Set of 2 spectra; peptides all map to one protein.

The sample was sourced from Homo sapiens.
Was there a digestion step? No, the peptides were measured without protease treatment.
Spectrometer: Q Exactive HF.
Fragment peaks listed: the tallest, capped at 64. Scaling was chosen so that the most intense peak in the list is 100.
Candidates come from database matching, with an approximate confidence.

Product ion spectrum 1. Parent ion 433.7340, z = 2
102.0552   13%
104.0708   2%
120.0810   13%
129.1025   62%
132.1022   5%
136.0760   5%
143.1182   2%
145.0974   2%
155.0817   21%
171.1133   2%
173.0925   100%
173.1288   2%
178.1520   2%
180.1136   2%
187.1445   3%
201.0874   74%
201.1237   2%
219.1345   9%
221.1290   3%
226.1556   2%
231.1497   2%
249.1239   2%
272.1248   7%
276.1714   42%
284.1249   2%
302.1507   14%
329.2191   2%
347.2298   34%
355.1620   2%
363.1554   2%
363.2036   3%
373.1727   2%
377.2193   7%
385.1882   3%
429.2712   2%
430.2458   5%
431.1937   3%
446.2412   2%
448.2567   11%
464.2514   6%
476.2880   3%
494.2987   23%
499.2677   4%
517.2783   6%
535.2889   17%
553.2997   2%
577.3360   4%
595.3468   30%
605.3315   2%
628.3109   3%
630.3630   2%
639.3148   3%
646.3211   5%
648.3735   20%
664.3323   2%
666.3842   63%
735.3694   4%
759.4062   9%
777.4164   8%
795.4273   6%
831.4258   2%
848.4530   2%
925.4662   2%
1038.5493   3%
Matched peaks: 132.1022 = y1 | 219.1345 = y2 | 347.2298 = y3 | 494.2987 = y4 | 595.3468 = y5 | 666.3842 = y6 | 795.4273 = y7 | 201.0874 = b2 | 272.1248 = b3 | 373.1727 = b4 | 735.3694 = b7 | 201.1237 = y2-H2O | 329.2191 = y3-H2O | 476.2880 = y4-H2O | 577.3360 = y5-H2O | 648.3735 = y6-H2O | 777.4164 = y7-H2O | 355.1620 = b4-H2O | 173.0925 = a2 | 221.1290 = int TF-CO | 249.1239 = int TF | 276.1714 = int FK | 363.2036 = int FKS | 377.2193 = int TFK | 448.2567 = int ATFK | 464.2514 = int TFKS | 102.0552 = imm E | 120.0810 = imm F
Candidate sequences:
* AEATFKSL - confident, 99%

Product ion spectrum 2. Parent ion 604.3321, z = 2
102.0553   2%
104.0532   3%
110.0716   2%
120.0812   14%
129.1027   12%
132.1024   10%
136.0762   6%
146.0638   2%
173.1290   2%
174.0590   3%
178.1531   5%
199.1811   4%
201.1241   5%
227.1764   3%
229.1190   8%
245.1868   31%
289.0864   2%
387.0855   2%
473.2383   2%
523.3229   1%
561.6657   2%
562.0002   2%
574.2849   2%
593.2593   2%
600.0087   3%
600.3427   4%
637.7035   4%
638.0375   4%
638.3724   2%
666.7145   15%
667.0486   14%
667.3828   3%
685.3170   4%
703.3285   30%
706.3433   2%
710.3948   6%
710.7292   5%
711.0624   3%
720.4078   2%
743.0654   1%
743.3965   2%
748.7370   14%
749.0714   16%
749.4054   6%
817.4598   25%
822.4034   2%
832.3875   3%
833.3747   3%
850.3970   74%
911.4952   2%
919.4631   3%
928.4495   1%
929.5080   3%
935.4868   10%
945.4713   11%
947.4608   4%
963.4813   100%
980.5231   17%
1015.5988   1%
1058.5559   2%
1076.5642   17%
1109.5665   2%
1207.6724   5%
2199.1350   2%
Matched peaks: 132.1024 = y1 | 245.1868 = y2 | 473.2383 = b4 | 574.2849 = b5 | 703.3285 = b6 | 850.3970 = b7 | 963.4813 = b8 | 1076.5642 = b9 | 227.1764 = y2-H2O | 685.3170 = b6-H2O | 832.3875 = b7-H2O | 833.3747 = b7-NH3 | 945.4713 = b8-H2O | 1058.5559 = b9-H2O | 822.4034 = a7 | 935.4868 = a8 | 102.0553 = imm E | 120.0812 = imm F
Candidate sequences:
* KETNTEFILL - confident, 99%

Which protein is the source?
Ubiquitin-conjugating enzyme E2Q-like protein 1 (UBE2QL1, A1L167).

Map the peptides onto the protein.
KETNTEFILL (45-54), AEATFKSL (137-144).

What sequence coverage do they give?
Covered residues: 18/161 (11%).